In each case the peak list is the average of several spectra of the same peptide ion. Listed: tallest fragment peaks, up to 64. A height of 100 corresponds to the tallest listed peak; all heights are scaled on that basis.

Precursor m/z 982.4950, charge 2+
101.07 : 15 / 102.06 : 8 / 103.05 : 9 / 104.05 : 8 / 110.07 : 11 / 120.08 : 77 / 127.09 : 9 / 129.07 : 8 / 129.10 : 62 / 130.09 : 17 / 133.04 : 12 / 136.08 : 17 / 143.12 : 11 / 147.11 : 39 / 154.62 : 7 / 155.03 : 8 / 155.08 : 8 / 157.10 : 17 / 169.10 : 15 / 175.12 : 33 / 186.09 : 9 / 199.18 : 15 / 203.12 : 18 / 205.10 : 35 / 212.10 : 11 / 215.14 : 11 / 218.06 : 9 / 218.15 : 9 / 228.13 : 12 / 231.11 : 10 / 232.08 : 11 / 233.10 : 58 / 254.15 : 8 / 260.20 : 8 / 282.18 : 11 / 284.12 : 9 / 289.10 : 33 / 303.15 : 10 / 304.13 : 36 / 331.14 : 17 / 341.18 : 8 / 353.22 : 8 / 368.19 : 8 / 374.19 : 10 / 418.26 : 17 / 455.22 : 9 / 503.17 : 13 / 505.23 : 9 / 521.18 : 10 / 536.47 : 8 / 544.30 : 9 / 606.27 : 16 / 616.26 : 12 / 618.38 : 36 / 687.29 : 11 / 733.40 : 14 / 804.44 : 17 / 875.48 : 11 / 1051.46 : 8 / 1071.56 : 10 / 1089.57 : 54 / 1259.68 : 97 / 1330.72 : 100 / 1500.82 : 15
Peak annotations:
| m/z | ion |
|---|---|
| 101.07 | int. AG-CO |
| 104.05 | immonium M |
| 129.07 | int. AG |
| 129.10 | y_1-H2O+ |
| 130.09 | y_1-NH3+ |
| 133.04 | immonium C(cam) |
| 147.11 | y_1+ |
| 205.10 | a_2+ |
| 218.06 | int. C[+57.0215]G |
| 232.08 | int. AC[+57.0215] |
| 233.10 | b_2+ |
| 260.20 | y_2+ |
| 289.10 | int. AC[+57.0215]G |
| 304.13 | b_3+ |
| 331.14 | int. C[+57.0215]GI |
| 418.26 | y_4+ |
| 503.17 | b_5-H2O+ |
| 521.18 | b_5+ |
| 616.26 | b_6-H2O+ |
| 618.38 | y_6+ |
| 687.29 | b_7-H2O+ |
| 733.40 | y_7+ |
| 804.44 | y_8+ |
| 875.48 | y_9+ |
| 1071.56 | y_11-H2O+ |
| 1089.57 | y_11+ |
| 1259.68 | y_13+ |
| 1330.72 | y_14+ |
| 1500.82 | y_16+ |
Proposed sequence: TMAC[+57.0215]GIAGLS[+27.9949]VAADSLSAIK (very high)
Molecular formula: C82H142N22O29S2 | Explained intensity: 63% | Taxon: Escherichia coli

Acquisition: Sample: Escherichia coli. Fragmentation was carried out by HCD.